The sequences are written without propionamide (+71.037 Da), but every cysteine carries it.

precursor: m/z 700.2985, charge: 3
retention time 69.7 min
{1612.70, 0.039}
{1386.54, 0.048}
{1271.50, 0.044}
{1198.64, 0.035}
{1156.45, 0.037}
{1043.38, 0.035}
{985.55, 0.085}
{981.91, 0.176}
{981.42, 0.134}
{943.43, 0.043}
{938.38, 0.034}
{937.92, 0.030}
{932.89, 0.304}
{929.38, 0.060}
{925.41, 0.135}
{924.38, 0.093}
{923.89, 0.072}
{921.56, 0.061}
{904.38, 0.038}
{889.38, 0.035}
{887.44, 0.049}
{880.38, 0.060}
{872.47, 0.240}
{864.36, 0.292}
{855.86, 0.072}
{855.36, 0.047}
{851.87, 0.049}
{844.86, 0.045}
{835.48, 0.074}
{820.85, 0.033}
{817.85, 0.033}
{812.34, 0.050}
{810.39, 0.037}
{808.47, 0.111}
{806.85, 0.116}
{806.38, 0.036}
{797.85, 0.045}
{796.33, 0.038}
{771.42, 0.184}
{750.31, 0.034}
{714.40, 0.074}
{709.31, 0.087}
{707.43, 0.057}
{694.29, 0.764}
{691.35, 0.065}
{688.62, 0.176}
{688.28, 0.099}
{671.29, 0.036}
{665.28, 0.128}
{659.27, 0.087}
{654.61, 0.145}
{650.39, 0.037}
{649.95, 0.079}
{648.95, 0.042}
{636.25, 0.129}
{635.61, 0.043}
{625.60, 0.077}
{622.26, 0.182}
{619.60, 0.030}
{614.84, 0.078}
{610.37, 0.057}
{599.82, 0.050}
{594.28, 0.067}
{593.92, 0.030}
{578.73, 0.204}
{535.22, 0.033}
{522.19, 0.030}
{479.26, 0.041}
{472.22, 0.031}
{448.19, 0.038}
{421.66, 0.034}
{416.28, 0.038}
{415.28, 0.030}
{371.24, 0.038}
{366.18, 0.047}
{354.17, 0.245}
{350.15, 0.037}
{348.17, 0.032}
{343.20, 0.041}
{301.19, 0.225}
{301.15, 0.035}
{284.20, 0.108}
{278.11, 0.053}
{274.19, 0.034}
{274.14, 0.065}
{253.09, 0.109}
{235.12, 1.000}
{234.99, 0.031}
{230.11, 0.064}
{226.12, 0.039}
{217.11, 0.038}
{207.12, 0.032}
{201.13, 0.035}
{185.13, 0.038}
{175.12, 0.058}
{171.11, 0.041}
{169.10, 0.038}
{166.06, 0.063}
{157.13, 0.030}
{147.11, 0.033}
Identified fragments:
| m/z | ion |
|---|---|
| 207.12 | a(2) |
| 217.11 | b(2)-H2O |
| 235.12 | b(2) |
| 274.14 | y(3) |
| 350.15 | int. PHD |
| 354.17 | b(3)-H2O |
| 366.18 | int. HDI |
| 448.19 | y(4) |
| 472.22 | b(8)++ |
| 479.26 | int. HDII |
| 622.26 | y(17)+++ |
| 694.29 | precursor-H2O+++ |
| 810.39 | b(7)-H2O |
| 817.85 | b(15)-NH3++ |
| 904.38 | b(16)-H2O++ |
| 923.89 | y(17)-H2O++ |
| 924.38 | y(17)-NH3++ |
| 925.41 | b(8)-H2O |
| 932.89 | y(17)++ |
| 943.43 | b(8) |
| 981.42 | y(18)++ |
| 981.91 | y(18)++ iso1 |
| 1043.38 | y(10) |
| 1156.45 | y(11) |
| 1271.50 | y(12) |
| 1386.54 | y(13) |
| 1612.70 | y(15) |
Candidate: HPHDIIDDINSGAVECPAS, carrying a potassium ion in place of a proton (+37.956 Da) at an undetermined site [90%]
From protein: Large ribosomal subunit protein uL11 (RPL12, P30050); Protein's organism: Homo sapiens

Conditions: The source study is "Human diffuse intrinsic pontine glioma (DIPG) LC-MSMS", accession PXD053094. Taxonomy: Homo sapiens. Sample details: material: anti-Flag immunoprecipitate from whole-cell lysate; extract: Flag affinity pull-down, SDS-PAGE gel bands. The digest was prepared with trypsin. Acquisition details: instrument Q Exactive HF, fragmentation HCD.